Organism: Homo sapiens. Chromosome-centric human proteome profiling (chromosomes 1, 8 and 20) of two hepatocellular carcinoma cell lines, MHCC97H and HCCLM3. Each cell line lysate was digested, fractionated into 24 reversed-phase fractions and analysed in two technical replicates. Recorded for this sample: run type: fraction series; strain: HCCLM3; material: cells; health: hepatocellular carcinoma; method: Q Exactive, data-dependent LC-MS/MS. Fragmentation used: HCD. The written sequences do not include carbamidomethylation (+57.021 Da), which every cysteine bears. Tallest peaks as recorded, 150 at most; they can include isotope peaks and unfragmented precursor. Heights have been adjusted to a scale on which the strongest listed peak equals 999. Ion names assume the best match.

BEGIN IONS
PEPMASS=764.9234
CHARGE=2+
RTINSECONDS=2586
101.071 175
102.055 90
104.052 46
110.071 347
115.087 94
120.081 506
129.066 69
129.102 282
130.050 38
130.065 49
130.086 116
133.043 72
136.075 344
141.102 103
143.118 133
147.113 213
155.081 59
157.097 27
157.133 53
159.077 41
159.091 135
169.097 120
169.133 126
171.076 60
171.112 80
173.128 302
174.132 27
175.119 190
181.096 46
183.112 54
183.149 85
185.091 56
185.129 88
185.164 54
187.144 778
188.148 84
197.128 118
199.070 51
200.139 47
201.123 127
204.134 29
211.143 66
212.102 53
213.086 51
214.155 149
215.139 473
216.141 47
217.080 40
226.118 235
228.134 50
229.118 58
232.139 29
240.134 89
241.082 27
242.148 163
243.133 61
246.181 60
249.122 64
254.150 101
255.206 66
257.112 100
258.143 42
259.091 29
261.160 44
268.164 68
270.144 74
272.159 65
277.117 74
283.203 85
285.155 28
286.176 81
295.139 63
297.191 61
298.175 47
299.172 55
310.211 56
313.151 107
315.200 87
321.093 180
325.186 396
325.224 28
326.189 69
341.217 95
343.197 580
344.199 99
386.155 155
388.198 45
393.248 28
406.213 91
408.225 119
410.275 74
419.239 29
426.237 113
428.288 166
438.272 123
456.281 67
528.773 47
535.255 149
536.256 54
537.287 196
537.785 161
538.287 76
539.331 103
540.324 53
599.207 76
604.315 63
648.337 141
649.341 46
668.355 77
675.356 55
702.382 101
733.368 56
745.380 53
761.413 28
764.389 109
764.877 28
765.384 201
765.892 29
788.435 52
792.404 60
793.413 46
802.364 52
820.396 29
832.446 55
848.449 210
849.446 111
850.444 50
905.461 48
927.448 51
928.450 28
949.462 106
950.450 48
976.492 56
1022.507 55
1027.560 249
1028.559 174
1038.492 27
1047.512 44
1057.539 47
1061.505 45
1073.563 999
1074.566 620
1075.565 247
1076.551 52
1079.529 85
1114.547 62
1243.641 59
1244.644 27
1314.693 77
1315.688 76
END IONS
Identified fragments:
y1	147.113
y2	246.181
y3	406.213
y4	535.255
y5	648.337
y7	848.449
y9	1073.563
y9^2+	537.287
b2	215.139
b3	286.176
b4	343.197
b5	456.281
y1-H2O	129.102
y1-NH3	130.086
y3-H2O	388.198
y9-NH3^2+	528.773
b2-H2O	197.128
b3-H2O	268.164
b4-H2O	325.186
b5-H2O	438.272
a2	187.144
a4	315.200
a5	428.288
int(IAG)	242.148
int(PQS-H2O)	295.139
int(PQS)	313.151
int(IPQS)	426.237
int(PQSIIE)	668.355
imm(Q)	101.071
imm(E)	102.055
imm(C(cam))	133.043
a2 isotope	188.148
b2 isotope	216.141
b4-H2O isotope	326.189
b4 isotope	344.199
y4 isotope	536.256
y9^2+ isotope	537.785
y9^2+ 2nd isotope	538.287
y5 isotope	649.341
y7 isotope	849.446
y7 2nd isotope	850.444
y9 isotope	1074.566
y9 2nd isotope	1075.565
First choice: TIAGIPQSIIECVK, 99%
PTMs: only the fixed ones; Elemental formula: C67H117N17O21S; Monoisotopic mass: 1527.8331 Da; Error: -0.5 ppm; Bonds covered: 10 of 13; From protein: Poly(rC)-binding protein 2 (PCBP2, Q15366); Taxon: Homo sapiens; Observed mass: 1527.832 Da